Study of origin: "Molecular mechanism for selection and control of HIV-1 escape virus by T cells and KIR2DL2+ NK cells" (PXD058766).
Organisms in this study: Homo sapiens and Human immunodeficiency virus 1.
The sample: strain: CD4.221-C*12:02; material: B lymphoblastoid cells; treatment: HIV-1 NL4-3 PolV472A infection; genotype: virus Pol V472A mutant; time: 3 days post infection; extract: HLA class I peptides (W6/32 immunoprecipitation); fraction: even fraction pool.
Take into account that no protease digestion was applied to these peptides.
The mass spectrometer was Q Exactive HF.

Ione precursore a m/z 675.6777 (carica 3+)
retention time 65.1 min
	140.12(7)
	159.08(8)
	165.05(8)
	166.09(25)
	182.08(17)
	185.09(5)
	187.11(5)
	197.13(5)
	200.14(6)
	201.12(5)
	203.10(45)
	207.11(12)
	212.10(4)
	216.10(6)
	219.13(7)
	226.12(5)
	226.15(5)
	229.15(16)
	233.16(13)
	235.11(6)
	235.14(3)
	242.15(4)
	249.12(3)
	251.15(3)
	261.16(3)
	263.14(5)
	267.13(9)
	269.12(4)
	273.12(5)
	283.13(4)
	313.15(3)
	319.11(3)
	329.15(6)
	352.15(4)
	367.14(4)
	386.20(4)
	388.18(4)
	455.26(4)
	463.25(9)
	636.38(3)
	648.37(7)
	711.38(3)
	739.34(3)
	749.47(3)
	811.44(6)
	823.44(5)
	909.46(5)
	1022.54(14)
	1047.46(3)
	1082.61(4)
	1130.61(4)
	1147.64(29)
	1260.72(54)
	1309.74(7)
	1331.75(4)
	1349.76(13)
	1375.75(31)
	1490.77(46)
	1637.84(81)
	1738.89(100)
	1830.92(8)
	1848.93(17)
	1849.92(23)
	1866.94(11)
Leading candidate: ASQTFDDLPARFGYRLPA, 0.99
Elemental formula: C92H137N25O27
Mass error: -0.1 ppm
Bonds covered: 9 of 17
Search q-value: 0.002
Precursor neutral mass: 2024.011 Da
Order taken from the database: A1-S2, P9-R11, F12-L16, P17-A18
Fragment matches: {"y2": 187.11, "y7": 823.44, "y10": 1147.64, "y11": 1260.72, "y12": 1375.75, "y13": 1490.77, "y14": 1637.84, "y15": 1738.89, "y16": 1866.94, "b2": 159.08, "b4": 388.18, "y10-NH3": 1130.61, "y16-H2O": 1848.93, "y16-NH3": 1849.92, "b3-H2O": 269.12, "internal SQ": 216.10, "internal TF": 249.12}